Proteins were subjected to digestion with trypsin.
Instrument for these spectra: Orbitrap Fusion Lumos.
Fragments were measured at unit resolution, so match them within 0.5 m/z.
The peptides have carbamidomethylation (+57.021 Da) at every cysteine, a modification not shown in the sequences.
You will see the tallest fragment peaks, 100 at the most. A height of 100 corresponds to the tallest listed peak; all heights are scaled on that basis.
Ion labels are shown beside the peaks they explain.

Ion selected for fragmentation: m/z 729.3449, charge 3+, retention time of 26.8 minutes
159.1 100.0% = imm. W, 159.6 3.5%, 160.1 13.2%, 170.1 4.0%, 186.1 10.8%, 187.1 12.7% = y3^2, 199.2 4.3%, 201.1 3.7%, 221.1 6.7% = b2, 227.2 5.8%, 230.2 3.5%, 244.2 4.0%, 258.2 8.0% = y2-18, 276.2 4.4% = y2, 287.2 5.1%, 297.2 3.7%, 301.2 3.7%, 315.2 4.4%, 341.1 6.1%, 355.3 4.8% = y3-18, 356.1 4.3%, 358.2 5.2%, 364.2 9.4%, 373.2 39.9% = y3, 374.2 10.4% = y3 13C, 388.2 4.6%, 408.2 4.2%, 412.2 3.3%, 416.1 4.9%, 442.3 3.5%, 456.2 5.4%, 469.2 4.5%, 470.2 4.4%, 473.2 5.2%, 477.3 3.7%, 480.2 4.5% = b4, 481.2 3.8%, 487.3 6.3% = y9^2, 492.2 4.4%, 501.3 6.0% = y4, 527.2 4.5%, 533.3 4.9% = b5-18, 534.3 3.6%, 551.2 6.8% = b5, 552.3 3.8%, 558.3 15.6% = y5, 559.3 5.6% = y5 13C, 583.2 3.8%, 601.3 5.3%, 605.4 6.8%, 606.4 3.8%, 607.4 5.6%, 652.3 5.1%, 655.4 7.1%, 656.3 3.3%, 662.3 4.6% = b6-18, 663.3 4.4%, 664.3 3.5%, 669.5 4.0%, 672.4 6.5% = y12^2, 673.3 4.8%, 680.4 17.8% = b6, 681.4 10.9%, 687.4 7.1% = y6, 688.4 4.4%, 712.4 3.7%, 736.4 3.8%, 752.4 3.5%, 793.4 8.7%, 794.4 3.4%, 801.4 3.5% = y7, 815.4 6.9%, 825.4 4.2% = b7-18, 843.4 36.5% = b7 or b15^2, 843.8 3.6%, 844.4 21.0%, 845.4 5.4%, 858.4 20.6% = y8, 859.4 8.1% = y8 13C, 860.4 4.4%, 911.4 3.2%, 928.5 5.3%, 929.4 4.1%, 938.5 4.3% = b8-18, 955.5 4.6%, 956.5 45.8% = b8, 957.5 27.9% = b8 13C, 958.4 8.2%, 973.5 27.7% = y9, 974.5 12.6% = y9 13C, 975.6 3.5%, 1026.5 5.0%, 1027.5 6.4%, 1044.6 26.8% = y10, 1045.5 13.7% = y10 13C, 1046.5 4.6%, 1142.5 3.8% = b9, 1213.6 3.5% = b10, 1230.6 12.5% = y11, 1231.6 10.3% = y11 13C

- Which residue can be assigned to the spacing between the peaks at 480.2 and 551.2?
  Peak-to-peak difference 71.0; matches alanine (A), residue mass 71.0.

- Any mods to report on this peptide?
  No, none to report.

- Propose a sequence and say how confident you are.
  YGMKAEYIWADGNEGKPEK [99%]

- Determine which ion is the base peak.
  Peak at m/z 159.1, assigned imm. W: the immonium ion of tryptophan.

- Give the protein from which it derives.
  Glutamine synthetase (CHLRE_12g530650v5, A8IVZ9), residues 33 to 51.

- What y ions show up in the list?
  y2, y3, y4, y5, y6, y7, y8, y9, y10, y11 and y12.

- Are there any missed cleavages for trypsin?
  1; cleavage was missed after K4.